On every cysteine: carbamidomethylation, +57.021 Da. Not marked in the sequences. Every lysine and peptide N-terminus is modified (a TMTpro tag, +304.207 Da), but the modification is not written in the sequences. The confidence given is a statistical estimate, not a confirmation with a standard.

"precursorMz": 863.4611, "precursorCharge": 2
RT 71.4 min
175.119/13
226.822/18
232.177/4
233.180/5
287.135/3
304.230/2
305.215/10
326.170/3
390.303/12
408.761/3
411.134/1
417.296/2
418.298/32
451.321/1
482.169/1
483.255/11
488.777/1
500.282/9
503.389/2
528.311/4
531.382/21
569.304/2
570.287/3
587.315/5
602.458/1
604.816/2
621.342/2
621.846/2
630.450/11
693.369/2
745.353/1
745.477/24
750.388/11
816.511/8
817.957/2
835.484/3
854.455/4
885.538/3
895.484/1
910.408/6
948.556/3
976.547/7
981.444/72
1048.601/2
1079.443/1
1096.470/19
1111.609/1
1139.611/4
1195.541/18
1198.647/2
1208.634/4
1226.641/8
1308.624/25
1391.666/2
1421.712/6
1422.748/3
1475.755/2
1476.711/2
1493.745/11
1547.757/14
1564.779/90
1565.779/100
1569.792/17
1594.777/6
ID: LLVDACYSPVER
Confidence: firm
Lower-ranked matches: none in contention
PTMs: only the fixed ones
Formula: C70[13C]7H125N17[15N]2O23S
Theoretical neutral mass: 1724.9092 Da
Precursor mass error: -0.9 ppm
Matched intensity: 52%
Bonds covered: 9 of 11
Measured neutral mass: 1724.908 Da
Identified fragments:
y1 175.119
y4 500.282
y5 587.315
y7 910.408
y8 981.444
y9 1096.470
y10 1195.541
y11 1308.624
b1 418.298
b2 531.382
b3 630.450
b4 745.477
b5 816.511
b6 976.547
b7 1139.611
b8 1226.641
y2-NH3 287.135
y4-NH3 483.255
y5-H2O 569.304
y5-NH3 570.287
y9-NH3 1079.443
b8-H2O 1208.634
a1 390.303
a2 503.389
a3 602.458
a6 948.556
a7 1111.609
a8 1198.647
prec-H2O²⁺ 854.455
internal-PVE 326.170
internal-CYS 411.134
internal-ACYS 482.169
cleaved tag 305.215

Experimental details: The peptides come from proteins digested with trypsin. Instrument = Orbitrap Fusion Lumos.